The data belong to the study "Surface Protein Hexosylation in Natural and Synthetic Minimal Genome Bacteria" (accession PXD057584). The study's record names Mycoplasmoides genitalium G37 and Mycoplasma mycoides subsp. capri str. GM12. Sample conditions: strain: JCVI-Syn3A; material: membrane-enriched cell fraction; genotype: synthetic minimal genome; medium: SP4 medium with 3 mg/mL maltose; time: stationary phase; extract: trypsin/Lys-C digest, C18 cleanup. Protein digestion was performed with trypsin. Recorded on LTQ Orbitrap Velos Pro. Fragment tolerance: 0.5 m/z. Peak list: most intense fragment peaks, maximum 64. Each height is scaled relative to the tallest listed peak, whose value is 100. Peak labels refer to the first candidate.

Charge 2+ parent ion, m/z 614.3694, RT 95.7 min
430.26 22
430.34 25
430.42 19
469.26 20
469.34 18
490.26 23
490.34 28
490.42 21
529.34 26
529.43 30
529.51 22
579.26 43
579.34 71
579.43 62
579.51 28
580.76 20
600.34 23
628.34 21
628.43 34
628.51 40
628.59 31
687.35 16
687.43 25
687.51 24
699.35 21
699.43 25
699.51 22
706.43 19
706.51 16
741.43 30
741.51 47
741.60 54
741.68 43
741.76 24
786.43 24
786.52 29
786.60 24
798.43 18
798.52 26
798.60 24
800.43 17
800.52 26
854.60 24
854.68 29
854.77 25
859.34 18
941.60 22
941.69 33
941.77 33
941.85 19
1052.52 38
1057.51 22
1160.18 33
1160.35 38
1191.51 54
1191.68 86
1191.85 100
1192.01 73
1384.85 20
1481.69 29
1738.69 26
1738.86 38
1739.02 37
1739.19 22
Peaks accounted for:
741.60  y7+
628.51  y6+
941.77  y9+
529.43  y5+
854.68  y8+
798.52  b7+
430.34  y4+
699.43  b6+
600.34  b5+
469.26  b4-H2O+
Putative IDs: {"[+57.0215]-DNSLLVVGLLK": "25%", "D[+57.0215]NSLLVVGLLK": "10%", "another sequence or form": "65%"}
The peaks do not settle the modification site.